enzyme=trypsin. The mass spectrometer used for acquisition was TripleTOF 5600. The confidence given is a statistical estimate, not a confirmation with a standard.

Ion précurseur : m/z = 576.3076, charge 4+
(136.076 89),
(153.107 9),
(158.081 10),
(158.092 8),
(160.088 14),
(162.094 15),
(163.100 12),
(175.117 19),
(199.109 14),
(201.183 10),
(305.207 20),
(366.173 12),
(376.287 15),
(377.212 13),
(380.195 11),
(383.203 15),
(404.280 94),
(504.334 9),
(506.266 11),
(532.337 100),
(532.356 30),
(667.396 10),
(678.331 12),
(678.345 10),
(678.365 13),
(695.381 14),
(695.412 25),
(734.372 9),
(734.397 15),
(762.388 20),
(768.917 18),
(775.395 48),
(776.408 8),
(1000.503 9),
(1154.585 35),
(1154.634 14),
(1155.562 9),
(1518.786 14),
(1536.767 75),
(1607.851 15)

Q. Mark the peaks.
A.
- y_1 +R, 175.117
- y_3 +TT, 377.212
- y_4 +E, 506.266
- y_6 +TA, 678.345
- y_7 +P, 775.395
- y_9 +PQ, 1000.503
- y_11 +PG, 1154.585
- y_14 +PER, 1536.767
- b_1 +[iTRAQ8plex]-V, 404.280
- b_2 +Q, 532.337
- b_3 +Y, 695.412
- y_1-17, 158.092
- y_14-18, 1518.786
- b_3-17, 678.365
- b_12-17, 1607.851
- a_1, 376.287
- a_3, 667.396
- internal PT, 199.109
- internal PGPQ, 380.195
- internal PER, 383.203
- imm Y, 136.076

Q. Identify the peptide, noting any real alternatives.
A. [iTRAQ8plex]-VQYAPERPGPQPTAETTR (99%)

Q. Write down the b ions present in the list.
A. b1, b2 and b3.

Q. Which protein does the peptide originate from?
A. Beta-arrestin-1 (ARRB1, A0ABI8A6F0), residues 183 to 200.